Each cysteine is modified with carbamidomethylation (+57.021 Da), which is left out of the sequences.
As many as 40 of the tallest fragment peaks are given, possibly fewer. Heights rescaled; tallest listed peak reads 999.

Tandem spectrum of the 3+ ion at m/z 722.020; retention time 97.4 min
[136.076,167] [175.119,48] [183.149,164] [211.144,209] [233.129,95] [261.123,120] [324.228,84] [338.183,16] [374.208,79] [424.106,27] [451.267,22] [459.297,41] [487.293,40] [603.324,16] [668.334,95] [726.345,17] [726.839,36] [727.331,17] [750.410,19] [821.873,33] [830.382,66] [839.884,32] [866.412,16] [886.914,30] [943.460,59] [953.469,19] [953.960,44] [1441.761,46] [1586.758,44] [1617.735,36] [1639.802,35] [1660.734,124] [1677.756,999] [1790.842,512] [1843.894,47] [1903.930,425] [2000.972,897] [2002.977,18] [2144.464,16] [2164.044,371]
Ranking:
* YPILPEY(ph)LQCVKELYR: 98%
PTMs: phosphorylation on Y7; Elemental formula: C98H151N22O29PS; Theoretical neutral mass: 2163.0476 Da; Bond coverage: 8 of 15; Source protein: Ovalbumin (SERPINB14, P01012); Position in protein: 112-127; Neutral mass: 2163.038 Da; Stretches of unproven order: P5-E6, Y7-E13
Matched peaks: 136.076 is immonium Y | 175.119 is y1 | 183.149 is int(PI-28) | 211.144 is int(PI) | 233.129 is a2 | 261.123 is b2 | 324.228 is int(PIL) | 338.183 is y2 | 374.208 is b3 | 451.267 is y3 | 459.297 is a4 | 487.293 is b4 | 726.345 is y10^2+ | 830.382 is y12-18^2+ | 886.914 is y13-18^2+ | 943.460 is y14-18^2+ | 1660.734 is y12-17 | 1677.756 is y12 | 1790.842 is y13 | 1903.930 is y14 | 2000.972 is y15 | 2164.044 is precursor

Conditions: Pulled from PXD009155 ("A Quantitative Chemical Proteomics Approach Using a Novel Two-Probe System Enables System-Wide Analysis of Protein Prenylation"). Species in the dataset: Homo sapiens and Mus musculus. Protease used: trypsin. The mass spectrometer used for acquisition was Q Exactive.